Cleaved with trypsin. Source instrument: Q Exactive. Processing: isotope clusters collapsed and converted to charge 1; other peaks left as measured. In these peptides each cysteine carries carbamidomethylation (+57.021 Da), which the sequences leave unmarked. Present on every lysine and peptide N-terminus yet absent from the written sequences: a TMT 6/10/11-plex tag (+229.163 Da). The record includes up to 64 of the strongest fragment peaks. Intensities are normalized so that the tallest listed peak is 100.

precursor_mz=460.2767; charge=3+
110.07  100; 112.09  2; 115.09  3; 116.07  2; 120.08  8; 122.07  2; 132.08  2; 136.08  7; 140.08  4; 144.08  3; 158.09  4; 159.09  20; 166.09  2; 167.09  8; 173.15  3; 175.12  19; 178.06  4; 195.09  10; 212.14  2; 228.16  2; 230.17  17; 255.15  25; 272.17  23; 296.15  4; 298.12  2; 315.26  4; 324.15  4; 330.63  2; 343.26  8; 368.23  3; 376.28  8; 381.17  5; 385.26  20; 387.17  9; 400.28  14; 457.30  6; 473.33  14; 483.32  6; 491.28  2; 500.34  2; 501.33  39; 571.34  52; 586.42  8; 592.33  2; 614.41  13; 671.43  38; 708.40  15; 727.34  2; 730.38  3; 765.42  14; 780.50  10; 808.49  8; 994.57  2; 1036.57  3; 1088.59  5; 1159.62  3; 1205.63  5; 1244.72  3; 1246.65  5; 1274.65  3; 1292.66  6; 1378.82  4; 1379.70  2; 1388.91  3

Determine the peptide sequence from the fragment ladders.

The uncharged mass of the precursor at m/z 460.2767 (3+) is 1377.808 Da.

Take water plus a proton (19.018) as the start and read the y series from the C-terminus:
y1 175.12: +156.10 = R
y2 272.17: +97.05 = P
y3 385.26: +113.09 = L/I
y4 571.34: +186.08 = W
y5 708.40: +137.06 = H
y6 765.42: +57.02 = G
y(n) 1036.57: +271.15 = an unread stretch
Step from the final y ion to the whole peptide (MH+): 342.25 = L/I with the terminal +229.16

The b ions, taken from the N-terminus, build up from a proton (1.007):
b1 343.26: +342.25 = L/I with the terminal +229.16
b2 400.28: +57.02 = G
b3 501.33: +101.05 = T
b4 614.41: +113.08 = L/I
b5 671.43: +57.02 = G
b6 808.49: +137.06 = H
b7 994.57: +186.08 = W
How far from the last b ion to MH+ minus water? 366.23 = an unread stretch

This spectrum was matched to LGTIGHWLPR, which has a computed mass of 1377.808 Da. The steps do not tell L from I, so the letters chosen there are not shown by the ladders.

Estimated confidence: 0.99
Fragment matches: 175.12 [y1]; 272.17 [y2]; 385.26 [y3]; 571.34 [y4]; 708.40 [y5]; 765.42 [y6]; 1036.57 [y9]; 343.26 [b1]; 400.28 [b2]; 501.33 [b3]; 614.41 [b4]; 671.43 [b5]; 808.49 [b6]; 994.57 [b7]; 158.09 [y1-NH3]; 255.15 [y2-NH3]; 368.23 [y3-NH3]; 483.32 [b3-H2O]; 315.26 [a1]; 473.33 [a3]; 586.42 [a4]; 780.50 [a6]; 1378.82 [prec]; 167.09 [int GH-CO]; 195.09 [int GH]; 296.15 [int HW-CO]; 324.15 [int HW]; 381.17 [int GHW]; 110.07 [Imm-H]; 112.09 [Imm-R-NH3]; 159.09 [Imm-W]; 230.17 [tag ion]